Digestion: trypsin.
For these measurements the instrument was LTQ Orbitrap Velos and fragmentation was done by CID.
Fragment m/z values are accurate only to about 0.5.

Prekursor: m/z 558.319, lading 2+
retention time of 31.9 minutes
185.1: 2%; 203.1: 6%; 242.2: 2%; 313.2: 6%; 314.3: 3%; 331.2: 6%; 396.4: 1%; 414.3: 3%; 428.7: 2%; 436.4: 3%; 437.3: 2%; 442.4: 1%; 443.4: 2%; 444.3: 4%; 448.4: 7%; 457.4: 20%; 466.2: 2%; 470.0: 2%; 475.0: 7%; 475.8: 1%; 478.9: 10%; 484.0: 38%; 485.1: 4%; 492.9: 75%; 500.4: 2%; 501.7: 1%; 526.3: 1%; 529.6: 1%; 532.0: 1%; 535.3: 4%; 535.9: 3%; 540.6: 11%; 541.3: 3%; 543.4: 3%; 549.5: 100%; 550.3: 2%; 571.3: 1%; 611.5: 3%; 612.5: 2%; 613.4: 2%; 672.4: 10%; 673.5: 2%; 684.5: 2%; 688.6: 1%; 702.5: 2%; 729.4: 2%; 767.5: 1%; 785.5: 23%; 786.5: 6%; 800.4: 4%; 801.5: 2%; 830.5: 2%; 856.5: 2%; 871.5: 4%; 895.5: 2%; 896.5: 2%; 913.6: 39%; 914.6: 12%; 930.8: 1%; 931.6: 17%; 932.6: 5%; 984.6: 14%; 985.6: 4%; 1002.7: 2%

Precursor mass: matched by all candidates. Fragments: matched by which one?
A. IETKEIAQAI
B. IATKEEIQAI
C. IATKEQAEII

Which one? B, IATKEEIQAI. Count of matched b and y ions: 10 for A, 18 for B and 13 for C.

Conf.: 99%
Identified fragments: 203.1 -> y2 +AI, 331.2 -> y3 +Q, 444.3 -> y4 +I, 830.5 -> y7 +KEE, 931.6 -> y8 +T, 1002.7 -> y9 +A, 414.3 -> b4, 543.4 -> b5 +E, 672.4 -> b6 +E, 785.5 -> b7 +I, 913.6 -> b8 +Q, 984.6 -> b9 +A, 313.2 -> y3-H2O, 684.5 -> y6-H2O, 895.5 -> b8-H2O, 484.0 -> b9-H2O++, 457.4 -> b8++ or y8-H2O++, 492.9 -> b9++ or y9-H2O++, 549.5 -> precursor-H2O++, 673.5 -> b6 isotope, 786.5 -> b7 isotope, 932.6 -> y8 isotope